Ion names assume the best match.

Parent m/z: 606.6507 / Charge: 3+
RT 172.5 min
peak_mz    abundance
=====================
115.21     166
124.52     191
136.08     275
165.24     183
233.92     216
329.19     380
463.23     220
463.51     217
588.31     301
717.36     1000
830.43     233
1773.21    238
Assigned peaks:
y3 329.19
y6 588.31
y7 717.36
y8 830.43
immonium Y 136.08
Assignment: LYANDLANLIESATPGR
Estimated confidence: 90%
Formula: C79H128N22O27
Calculated mass: 1816.9319 Da
Precursor error: -0.9 ppm
Cleavages seen: 4 of 16
Protein: alanine--glyoxylate transaminase (LOC112287430, A9RWB7)
Location: 240-256
Protein's organism: Physcomitrium patens
Measured neutral mass: 1816.930 Da
Order not shown by the fragments: L1-L9, S12-T14, P15-R17

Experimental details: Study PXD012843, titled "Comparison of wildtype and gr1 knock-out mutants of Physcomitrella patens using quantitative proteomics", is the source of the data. Material from Physcomitrium patens was analysed. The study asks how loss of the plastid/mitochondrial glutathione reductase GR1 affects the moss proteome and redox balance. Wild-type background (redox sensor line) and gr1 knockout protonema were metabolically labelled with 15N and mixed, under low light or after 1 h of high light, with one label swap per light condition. Conditions of this sample: material: protonema; treatment: high light; time: 1 h; mixed genotypes: wild type background (plastid roGFP2 sensor line) and gr1 knockout. Digestion enzyme: trypsin. The mass spectrometer used was Q Exactive, with HCD as the fragmentation method.